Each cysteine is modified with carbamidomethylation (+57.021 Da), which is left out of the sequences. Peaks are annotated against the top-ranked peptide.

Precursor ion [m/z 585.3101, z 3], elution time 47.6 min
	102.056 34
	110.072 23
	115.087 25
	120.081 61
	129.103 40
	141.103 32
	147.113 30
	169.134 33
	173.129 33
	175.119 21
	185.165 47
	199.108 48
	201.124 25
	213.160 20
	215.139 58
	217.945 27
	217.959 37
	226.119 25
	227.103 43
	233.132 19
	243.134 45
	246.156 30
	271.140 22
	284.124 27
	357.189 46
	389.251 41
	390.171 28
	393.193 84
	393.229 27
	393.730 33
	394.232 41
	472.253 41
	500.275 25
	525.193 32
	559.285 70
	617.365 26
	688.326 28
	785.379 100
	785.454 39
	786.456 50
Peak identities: 102.056 = immonium E, 173.129 = a2, 175.119 = y1, 201.124 = b2, 246.156 = y2, 271.140 = y5-H2O++, 357.189 = y3-H2O, 393.193 = y7++, 472.253 = y4, 559.285 = y5, 688.326 = y6, 785.379 = y7
Proposed sequence: LSLK[GG]QGEVPESPEAR (prob. 99%)
Chemical formula: C74H124N22O27 | Calculated monoisotopic mass: 1752.9006 Da | Bond coverage: 7 of 14 | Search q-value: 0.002 | Species: Homo sapiens | Measured neutral mass: 1752.908 Da | Order not shown by the fragments: L1-S2, L3-V8, P12-E13

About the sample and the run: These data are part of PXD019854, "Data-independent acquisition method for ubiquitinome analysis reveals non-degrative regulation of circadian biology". Taxonomy: Homo sapiens. Sample details: strain: U2OS; material: cells; treatment: MG132 (proteasome inhibitor); dose: 10 µM; time: 4 h; medium: DMEM with 10% fetal bovine serum; extract: diGly (K-ε-GG) antibody enrichment; fraction: pool P1. enzyme=trypsin. For these measurements the instrument was Q Exactive and fragmentation was done by HCD.